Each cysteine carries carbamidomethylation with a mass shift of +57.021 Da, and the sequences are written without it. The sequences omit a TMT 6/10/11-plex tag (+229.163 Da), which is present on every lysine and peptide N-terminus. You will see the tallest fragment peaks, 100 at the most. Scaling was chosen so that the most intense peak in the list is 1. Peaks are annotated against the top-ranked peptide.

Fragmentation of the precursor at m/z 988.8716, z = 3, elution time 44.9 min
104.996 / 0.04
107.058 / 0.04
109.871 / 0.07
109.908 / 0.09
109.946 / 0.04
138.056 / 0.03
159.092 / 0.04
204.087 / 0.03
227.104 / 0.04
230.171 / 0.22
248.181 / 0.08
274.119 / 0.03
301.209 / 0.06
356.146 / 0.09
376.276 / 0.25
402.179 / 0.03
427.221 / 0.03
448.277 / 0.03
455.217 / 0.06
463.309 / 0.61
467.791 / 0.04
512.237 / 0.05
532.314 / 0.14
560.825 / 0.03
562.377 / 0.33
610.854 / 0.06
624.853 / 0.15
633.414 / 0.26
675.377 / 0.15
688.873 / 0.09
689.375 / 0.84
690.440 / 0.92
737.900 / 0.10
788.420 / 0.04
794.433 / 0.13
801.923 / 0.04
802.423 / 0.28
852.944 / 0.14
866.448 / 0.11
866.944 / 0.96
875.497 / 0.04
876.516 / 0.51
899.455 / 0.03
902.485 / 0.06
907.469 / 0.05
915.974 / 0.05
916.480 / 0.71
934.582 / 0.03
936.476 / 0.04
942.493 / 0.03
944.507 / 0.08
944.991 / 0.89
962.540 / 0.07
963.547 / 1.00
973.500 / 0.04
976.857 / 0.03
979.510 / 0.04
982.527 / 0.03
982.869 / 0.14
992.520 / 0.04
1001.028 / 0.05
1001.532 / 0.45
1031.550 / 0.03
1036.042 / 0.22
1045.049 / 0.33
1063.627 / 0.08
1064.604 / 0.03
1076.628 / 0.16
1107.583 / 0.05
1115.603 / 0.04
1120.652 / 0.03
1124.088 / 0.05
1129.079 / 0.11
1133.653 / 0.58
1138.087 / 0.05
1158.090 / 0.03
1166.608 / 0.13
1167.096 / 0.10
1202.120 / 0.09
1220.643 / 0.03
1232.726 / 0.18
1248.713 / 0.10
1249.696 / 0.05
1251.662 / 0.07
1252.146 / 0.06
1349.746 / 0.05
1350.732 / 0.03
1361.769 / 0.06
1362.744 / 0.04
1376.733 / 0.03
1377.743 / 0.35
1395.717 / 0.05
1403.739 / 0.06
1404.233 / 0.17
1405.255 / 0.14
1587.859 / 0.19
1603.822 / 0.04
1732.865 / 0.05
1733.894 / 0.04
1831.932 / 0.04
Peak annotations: y7 = 963.547, b11²⁺ = 866.944, y5 = 690.440, b13²⁺ = 944.991, b8²⁺ = 689.375, b12²⁺ = 916.480, y2 = 463.309, y9 = 1133.653, y6 = 876.516, b14²⁺ = 1001.532, b8 = 1377.743, y3 = 562.377, b15²⁺ = 1045.049, b10²⁺ = 802.423, y4 = 633.414, y1 = 376.276, b15-H2O²⁺ = 1036.042, intact tag = 230.171, y13 = 1587.859, y10 = 1232.726, y8 = 1076.628, b7²⁺ = 624.853, precursor-H2O³⁺ = 982.869, b5²⁺ = 532.314, b17²⁺ = 1166.608, y13²⁺ = 794.433, b16-H2O²⁺ = 1129.079, b9²⁺ = 737.900, internal EPE = 356.146, b18²⁺ = 1202.120, b5 = 1063.627, b19²⁺ = 1251.662, y11 = 1361.769, internal PEEV = 455.217, b1 = 301.209, a8 = 1349.746, b16²⁺ = 1138.087, internal PEEVG = 512.237, b12-H2O²⁺ = 907.469, b13-NH3²⁺ = 936.476, W immonium = 159.092, internal EP = 227.104, b14-H2O²⁺ = 992.520, b4²⁺ = 467.791, internal SW = 274.119, b6 = 1120.652, internal SWGA = 402.179, b4 = 934.582, b2 = 448.277, b17-NH3²⁺ = 1158.090, y16-H2O²⁺ = 942.493, b6²⁺ = 560.825
Matches:
1. AFKEEGQEPEEVGISWGAVSK (99%)
PTMs: only the fixed ones
Molecular formula: C125[13C]12H213N28[15N]3O41
Mass error: +2.7 ppm
Intensity explained: 81%
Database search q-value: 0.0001
Protein match: Scaffold attachment factor B2 (Safb2, A0A8I6AJV7)
Location: 58-78
Taxon: Rattus norvegicus
Precursor neutral mass: 2963.593 Da

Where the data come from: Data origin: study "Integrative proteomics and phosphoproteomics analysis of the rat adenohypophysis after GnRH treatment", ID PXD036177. Taxon: Rattus norvegicus. The proteins were cleaved with trypsin. Setup: Q Exactive HF, HCD.